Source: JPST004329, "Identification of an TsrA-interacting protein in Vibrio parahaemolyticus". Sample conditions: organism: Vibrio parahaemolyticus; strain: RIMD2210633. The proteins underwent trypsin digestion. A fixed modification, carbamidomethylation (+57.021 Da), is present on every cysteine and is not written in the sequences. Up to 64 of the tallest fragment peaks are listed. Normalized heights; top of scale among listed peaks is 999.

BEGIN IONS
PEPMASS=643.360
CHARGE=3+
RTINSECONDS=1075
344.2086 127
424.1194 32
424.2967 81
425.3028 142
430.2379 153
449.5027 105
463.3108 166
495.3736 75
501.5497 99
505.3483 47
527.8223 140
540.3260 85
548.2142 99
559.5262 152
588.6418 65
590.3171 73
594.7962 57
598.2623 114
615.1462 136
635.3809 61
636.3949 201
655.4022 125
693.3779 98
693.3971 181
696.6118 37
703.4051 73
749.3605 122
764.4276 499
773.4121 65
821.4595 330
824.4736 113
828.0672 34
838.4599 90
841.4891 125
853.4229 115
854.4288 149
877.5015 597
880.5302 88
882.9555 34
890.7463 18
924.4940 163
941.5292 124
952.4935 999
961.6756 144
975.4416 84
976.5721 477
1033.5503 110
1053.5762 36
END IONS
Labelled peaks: 635.3809 (y5), 764.4276 (y6 +E), 877.5015 (y7 +I), 976.5721 (y8 +V), 424.2967 (b4), 693.3971 (b7 +PGD), 821.4595 (b8 +Q), 952.4935 (b9 +M), 1033.5503 (b10-H2O), 882.9555 (b16-NH3++)
Best candidate: KPVVPGDQMVIEVEFLK
Reliability: 90%
Alternatives: nothing close
Calculated mass: 1927.0489 Da
Share of listed intensity explained: 47%
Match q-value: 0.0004
Observed mass: 1927.058 Da
Order taken from the database: K1-V4, P5-D7, V13-K17